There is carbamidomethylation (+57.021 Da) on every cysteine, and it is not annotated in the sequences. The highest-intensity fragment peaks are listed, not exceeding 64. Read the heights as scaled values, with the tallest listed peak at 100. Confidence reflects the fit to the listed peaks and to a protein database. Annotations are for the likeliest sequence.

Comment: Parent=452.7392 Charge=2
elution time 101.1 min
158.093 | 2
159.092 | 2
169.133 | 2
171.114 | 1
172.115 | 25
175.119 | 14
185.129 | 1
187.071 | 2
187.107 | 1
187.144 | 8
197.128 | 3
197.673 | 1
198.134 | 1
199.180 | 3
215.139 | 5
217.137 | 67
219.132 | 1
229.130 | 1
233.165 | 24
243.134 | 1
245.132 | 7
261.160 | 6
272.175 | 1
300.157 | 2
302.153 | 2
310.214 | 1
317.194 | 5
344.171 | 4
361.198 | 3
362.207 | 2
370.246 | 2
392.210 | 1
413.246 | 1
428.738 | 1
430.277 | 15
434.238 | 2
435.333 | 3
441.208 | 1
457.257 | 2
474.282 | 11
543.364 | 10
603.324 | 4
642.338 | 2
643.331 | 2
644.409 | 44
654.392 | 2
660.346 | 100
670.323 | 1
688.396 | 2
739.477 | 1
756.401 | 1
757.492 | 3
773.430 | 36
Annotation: y1-NH3+ (158.093) | imm W (159.092) | internal-LG (171.114) | y1+ (175.119) | internal-GE (187.071) | internal-EL-CO (215.139) | a2+ (217.137) | internal-EL (243.134) | b2+ (245.132) | internal-LGE (300.157) | b3+ (302.153) | y2-NH3+ (344.171) | y2+ (361.198) | y3-NH3+ (457.257) | y3+ (474.282) | y4+ (603.324) | y5-H2O+ (642.338) | y5+ (660.346) | y6-NH3+ (756.401) | y6+ (773.430)
Peptide call: MLGELWR
Estimated confidence: almost certain
Lower-ranked matches: none in contention
PTMs: none
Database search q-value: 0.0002
Protein match: Ferredoxin oxidoreductase alpha subunit (forA1, O67254)
Protein's organism: Aquifex aeolicus
Observed mass: 903.464 Da

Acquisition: The sample was obtained from Aquifex aeolicus. Digestion protease: trypsin. The mass spectrometer used was Q Exactive, with HCD as the fragmentation method.